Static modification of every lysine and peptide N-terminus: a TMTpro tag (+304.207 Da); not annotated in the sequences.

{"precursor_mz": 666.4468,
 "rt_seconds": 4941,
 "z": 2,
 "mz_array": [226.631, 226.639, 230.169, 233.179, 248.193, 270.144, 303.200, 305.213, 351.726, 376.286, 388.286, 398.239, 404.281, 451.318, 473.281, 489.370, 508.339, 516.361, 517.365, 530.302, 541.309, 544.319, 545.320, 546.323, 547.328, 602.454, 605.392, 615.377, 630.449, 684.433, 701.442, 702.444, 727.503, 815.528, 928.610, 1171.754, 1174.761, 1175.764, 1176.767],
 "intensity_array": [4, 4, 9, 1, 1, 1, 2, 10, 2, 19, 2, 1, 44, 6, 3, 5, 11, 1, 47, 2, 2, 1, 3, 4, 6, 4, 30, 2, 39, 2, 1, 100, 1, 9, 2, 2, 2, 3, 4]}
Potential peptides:
* VILPPGK [99%]
PTMs: only the fixed ones
Molecular formula: C51[13C]14H112N10[15N]4O14
Precursor mass error: -3.2 ppm
Matched intensity: 84%
Bonds covered: 6 of 6
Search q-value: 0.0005
Protein match: Elongation factor Tu, mitochondrial (Tufm, Q8BFR5)
Residues: 389-395
Protein's organism: Mus musculus
Neutral mass: 1330.879 Da
Ions assigned: whole tag 305.213 | y(4)++ 351.726 | a(1) 376.286 | b(1) 404.281 | y(1) 451.318 | a(2) 489.370 | y(2) 508.339 | b(2) 517.365 | a(3) 602.454 | y(3) 605.392 | b(3) 630.449 | y(4)-H2O 684.433 | y(4) 702.444 | b(4) 727.503 | y(5) 815.528 | y(6) 928.610

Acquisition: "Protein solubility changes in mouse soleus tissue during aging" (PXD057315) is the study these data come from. The sample originates from Mus musculus. Protease used: trypsin. Peptides were fragmented with HCD and the spectra were recorded on Orbitrap Exploris 480.